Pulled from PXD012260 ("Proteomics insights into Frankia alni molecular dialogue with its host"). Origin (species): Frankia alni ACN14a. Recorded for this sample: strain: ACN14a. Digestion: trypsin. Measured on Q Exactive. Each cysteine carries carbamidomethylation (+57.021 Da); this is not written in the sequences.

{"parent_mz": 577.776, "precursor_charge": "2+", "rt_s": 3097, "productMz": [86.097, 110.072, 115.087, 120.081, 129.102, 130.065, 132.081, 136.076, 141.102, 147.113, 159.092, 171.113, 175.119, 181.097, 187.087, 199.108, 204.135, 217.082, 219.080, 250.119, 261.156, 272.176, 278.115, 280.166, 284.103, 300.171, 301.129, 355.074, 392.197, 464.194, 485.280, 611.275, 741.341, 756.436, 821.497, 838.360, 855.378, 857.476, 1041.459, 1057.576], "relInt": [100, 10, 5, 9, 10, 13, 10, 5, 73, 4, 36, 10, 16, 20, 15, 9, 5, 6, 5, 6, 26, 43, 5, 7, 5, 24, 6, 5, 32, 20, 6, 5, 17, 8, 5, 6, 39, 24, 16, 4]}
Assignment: IWNYWMGGK, probability 99%
Theoretical neutral mass: 1153.5379 Da
Bond coverage: 7 of 8
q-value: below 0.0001
Protein's organism: Frankia alni
What each peak is:
147.113: y1 +K
204.135: y2 +G
261.156: y3 +G
392.197: y4 +M
741.341: y6 +YW
855.378: y7 +N
1041.459: y8 +W
300.171: b2 +IW
129.102: y1-H2O
838.360: y7-NH3
272.176: a2
250.119: int NY-CO
278.115: int NY
301.129: int WN
464.194: int WNY
86.097: imm. L/I
136.076: imm. Y
159.092: imm. W